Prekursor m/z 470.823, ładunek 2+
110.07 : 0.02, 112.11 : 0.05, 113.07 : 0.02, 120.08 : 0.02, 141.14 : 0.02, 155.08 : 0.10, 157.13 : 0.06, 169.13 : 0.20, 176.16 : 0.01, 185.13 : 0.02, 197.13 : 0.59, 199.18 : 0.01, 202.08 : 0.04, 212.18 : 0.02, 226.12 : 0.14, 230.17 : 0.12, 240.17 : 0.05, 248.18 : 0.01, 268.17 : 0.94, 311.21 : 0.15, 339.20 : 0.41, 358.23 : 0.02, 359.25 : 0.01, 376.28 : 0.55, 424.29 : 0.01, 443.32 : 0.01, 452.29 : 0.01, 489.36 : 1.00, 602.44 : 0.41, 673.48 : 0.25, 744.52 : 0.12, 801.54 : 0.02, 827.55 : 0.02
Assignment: VPAALLK[TMT6plex]
Estimated confidence: likely
Also possible: VAPALLK[TMT6plex] (unlikely)
The peaks leave doubt about the order of one residue pair.
Peak annotations (top candidate):
157.13	internal-AL-28
169.13	a2
185.13	internal-AL
197.13	b2
230.17	intact tag
240.17	a3
268.17	b3
311.21	a4
339.20	b4
359.25	y1-17
376.28	y1
424.29	a5
452.29	b5
489.36	y2
602.44	y3
673.48	y4
744.52	y5

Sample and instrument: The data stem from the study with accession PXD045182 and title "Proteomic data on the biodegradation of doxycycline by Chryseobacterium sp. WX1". The biological material was derived from Chryseobacterium sp. P567. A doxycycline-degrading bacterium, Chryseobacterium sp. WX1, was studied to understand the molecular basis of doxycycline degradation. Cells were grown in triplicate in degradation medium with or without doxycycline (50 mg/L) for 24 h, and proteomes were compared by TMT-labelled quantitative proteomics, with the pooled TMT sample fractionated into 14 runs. Experimental condition: strain: WX1; material: cells; time: 24 h; medium: doxycycline degradation medium. Digestion was done with trypsin. Instrument: Orbitrap Exploris 480, HCD.